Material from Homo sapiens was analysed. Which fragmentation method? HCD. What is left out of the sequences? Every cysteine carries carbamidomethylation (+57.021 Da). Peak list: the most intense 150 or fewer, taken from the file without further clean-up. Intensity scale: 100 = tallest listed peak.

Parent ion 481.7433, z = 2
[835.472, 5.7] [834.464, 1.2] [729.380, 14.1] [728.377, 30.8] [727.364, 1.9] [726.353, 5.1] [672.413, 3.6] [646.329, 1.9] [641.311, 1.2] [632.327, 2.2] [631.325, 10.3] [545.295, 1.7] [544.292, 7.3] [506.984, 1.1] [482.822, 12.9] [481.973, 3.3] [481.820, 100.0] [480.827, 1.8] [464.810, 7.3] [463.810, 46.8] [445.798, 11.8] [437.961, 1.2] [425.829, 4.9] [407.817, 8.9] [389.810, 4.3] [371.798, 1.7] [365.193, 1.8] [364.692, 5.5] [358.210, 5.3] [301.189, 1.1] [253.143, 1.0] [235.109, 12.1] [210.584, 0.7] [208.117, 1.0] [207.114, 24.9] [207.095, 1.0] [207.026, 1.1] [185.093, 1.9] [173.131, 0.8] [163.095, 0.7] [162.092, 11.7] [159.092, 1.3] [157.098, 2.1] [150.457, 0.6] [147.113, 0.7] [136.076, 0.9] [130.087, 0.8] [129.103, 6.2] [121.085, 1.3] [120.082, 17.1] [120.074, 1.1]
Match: FSPSWGGPK [near certain]
Calculated mass: 961.4658 Da | Intensity explained: 38% | Source protein: Transcription factor 19 (TCF19, Q9Y242) | Location: 192-200 | Neutral mass: 961.472 Da | Order taken from the database: F1-S2, G7-P8
Marked peaks:
m/z 120.082: imm. F
m/z 121.085: imm. F isotope
m/z 129.103: y1-H2O
m/z 130.087: y1-NH3
m/z 147.113: y1
m/z 157.098: internal SP-CO
m/z 159.092: imm. W
m/z 185.093: internal SP
m/z 207.114: a2
m/z 208.117: a2 isotope
m/z 235.109: b2
m/z 301.189: y3
m/z 358.210: y4
m/z 364.692: y7++
m/z 365.193: y7++ isotope
m/z 544.292: y5
m/z 545.295: y5 isotope
m/z 631.325: y6
m/z 632.327: y6 isotope
m/z 728.377: y7
m/z 729.380: y7 isotope